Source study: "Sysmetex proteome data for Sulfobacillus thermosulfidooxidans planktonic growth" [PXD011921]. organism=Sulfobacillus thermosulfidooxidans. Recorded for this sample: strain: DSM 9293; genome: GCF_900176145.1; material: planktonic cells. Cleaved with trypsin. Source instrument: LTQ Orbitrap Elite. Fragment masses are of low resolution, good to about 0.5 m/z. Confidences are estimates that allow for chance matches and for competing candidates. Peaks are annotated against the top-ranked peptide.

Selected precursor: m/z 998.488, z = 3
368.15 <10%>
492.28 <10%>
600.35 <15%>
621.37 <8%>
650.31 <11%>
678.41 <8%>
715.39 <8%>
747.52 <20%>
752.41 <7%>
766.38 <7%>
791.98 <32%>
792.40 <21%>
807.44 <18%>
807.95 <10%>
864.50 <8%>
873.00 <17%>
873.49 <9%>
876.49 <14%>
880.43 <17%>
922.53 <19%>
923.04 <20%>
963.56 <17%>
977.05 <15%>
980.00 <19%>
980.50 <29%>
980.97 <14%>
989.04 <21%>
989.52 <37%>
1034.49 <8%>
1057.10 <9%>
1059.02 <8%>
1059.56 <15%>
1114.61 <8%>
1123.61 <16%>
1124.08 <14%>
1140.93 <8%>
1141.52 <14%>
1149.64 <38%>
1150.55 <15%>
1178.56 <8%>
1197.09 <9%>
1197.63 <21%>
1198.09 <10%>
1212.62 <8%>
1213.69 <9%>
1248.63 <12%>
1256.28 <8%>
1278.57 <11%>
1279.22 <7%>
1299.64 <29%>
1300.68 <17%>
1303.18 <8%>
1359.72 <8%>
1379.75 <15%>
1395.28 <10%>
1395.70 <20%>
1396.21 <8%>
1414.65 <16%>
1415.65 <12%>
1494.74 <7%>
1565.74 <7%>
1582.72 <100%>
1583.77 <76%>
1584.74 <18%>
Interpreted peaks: 600.35: y6, 621.37: b6-H2O, 747.52: y7, 752.41: b7, 807.44: b15^2+, 873.00: b16^2+, 876.49: y8, 880.43: b8, 922.53: b17^2+, 963.56: y9, 980.00: b18^2+, 1034.49: y10, 1057.10: y20^2+, 1059.02: b20^2+, 1114.61: b21-H2O^2+, 1123.61: b21^2+, 1149.64: y11, 1150.55: y11 isotope, 1197.09: b22^2+, 1248.63: y12, 1278.57: y24^2+, 1303.18: b24^2+, 1359.72: b25^2+, 1379.75: y13, 1395.28: b26^2+, 1494.74: y14, 1565.74: y15
Top hit: LAHDMALQSPHIIADMVDASEFPDLAGK selected as M+1, probable, 85% / something else, unlikely, 15%
Elemental formula: C131H206N34O42S2
Cleavages seen: 16 of 27
Precursor neutral mass: 2992.442 Da (M+1 peak)
Residues the ladder does not order: L1-D4, M5-L7, S9-I13, P23-D24, G27-K28